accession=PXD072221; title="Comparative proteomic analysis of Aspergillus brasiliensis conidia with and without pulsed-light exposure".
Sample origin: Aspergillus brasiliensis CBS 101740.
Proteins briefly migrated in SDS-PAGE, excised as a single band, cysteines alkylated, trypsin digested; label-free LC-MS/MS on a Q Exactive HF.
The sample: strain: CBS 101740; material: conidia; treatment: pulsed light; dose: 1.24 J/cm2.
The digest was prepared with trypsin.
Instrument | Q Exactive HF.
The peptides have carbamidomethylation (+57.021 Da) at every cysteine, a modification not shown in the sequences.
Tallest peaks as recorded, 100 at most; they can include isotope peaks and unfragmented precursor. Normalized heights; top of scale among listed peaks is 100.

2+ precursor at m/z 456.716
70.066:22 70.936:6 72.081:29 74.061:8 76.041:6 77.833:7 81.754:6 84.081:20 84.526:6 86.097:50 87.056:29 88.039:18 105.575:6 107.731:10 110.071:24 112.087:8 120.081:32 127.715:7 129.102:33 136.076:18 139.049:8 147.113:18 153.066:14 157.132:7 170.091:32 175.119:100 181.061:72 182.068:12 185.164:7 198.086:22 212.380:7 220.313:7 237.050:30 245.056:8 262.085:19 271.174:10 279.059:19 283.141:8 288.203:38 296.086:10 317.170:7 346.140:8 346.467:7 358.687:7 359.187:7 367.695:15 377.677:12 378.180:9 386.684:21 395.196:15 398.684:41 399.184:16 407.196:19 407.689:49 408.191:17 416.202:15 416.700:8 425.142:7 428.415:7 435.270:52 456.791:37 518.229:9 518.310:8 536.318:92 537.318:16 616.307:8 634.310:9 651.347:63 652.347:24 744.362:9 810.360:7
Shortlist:
* NM[Oxidation]DTFIR [0.99]
PTMs: oxidation on M2
Elemental formula: C38H61N11O13S
Calculated mass: 911.4171 Da
Cleavages seen: 5 of 6
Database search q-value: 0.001
Protein match: Uncharacterized protein (ASPBRDRAFT_119451, A0A1L9USW0)
Position in protein: 390-396
Organism: Aspergillus brasiliensis
Observed mass: 911.417 Da
Annotation:
74.061: imm T
86.097: imm L/I
87.056: a1
88.039: imm D
112.087: imm R-NH3
120.081: imm F
175.119: y1
198.086: b2-CH4SO
245.056: b2-NH3
262.085: b2
271.174: y2-NH3
288.203: y2
317.170: y5-H2O++
435.270: y3
518.310: y4-H2O
536.318: y4
537.318: y4 iso1
651.347: y5
652.347: y5 iso1